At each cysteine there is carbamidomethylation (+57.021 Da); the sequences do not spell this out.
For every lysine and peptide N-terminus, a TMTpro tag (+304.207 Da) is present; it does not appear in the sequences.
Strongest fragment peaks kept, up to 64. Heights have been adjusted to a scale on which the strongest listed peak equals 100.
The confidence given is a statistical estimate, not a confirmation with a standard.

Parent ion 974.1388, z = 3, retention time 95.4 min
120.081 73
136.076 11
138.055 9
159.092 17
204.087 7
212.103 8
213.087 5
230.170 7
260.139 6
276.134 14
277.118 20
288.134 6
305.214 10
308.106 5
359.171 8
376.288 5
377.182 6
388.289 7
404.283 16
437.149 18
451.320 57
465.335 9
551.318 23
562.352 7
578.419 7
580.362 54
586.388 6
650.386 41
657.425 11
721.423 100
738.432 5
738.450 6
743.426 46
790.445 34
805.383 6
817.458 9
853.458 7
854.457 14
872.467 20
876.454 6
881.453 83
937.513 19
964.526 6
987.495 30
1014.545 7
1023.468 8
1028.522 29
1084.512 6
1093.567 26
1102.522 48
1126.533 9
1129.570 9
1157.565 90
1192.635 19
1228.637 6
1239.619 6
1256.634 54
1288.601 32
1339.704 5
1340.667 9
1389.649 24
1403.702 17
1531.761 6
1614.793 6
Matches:
#1 VM[Oxidation]VACFEVFQTWDDEYEK, 99%
Modified residues: oxidation on M2
Elemental formula: C120[13C]14H196N24[15N]4O40S2
Theoretical neutral mass: 2919.3956 Da
Precursor neutral mass: 2919.395 Da
Stretches of unproven order: none
Matched peaks:
721.423 b4
1157.565 b7
881.453 b5
120.081 imm F
451.320 y1
1256.634 b8
580.362 y2
1102.522 y6
743.426 y3
650.386 b3
1288.601 y7
987.495 y5
1028.522 b6
1093.567 b7-CH4SO
1389.649 y8
551.318 b2
277.118 FE internal
872.467 y4
1192.635 b8-CH4SO
437.149 CFE internal
1403.702 b9
159.092 imm W
404.283 b1
276.134 FQ internal
854.457 y4-H2O
136.076 imm Y
657.425 b4-CH4SO
305.214 cleaved tag
1129.570 a7
817.458 b5-CH4SO
359.171 FQT-H2O internal
562.352 y2-H2O
853.458 a5
1614.793 b11-H2O
1531.761 b10
377.182 FQT internal
1228.637 a8
288.134 TW internal
260.139 TW-CO internal
964.526 b6-CH4SO
1084.512 y6-H2O
586.388 b3-CH4SO
308.106 CF internal
1339.704 b9-CH4SO
376.288 a1

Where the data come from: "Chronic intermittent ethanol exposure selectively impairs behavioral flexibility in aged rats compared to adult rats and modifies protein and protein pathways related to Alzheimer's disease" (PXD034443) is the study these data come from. Species sampled: Rattus norvegicus. Experimental condition: material: hippocampus; time: young adult (8 weeks old at start); tmt mix: ethanol gavage and water gavage rats; fraction: 24. Protease for the digest: trypsin. The mass spectrometer was Q Exactive HF.